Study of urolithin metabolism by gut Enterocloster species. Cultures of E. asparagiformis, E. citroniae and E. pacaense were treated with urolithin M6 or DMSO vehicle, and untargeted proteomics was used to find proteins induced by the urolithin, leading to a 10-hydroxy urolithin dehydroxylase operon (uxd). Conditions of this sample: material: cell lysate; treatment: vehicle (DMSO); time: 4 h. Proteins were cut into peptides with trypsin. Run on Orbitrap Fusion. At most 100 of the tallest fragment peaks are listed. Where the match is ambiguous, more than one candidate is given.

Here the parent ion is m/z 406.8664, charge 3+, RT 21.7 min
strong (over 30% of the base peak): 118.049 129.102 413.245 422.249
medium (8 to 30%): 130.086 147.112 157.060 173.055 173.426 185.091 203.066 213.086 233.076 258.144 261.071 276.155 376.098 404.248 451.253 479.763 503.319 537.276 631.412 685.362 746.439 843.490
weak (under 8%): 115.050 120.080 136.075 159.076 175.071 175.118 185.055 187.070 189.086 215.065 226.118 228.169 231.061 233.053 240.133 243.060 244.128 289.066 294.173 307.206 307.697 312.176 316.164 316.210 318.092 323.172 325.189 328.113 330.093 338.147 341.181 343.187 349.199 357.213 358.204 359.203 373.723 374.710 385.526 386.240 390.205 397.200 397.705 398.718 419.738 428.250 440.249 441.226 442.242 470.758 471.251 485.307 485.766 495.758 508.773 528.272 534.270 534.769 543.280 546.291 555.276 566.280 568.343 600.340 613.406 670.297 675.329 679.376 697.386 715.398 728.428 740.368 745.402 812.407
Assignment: no reliable match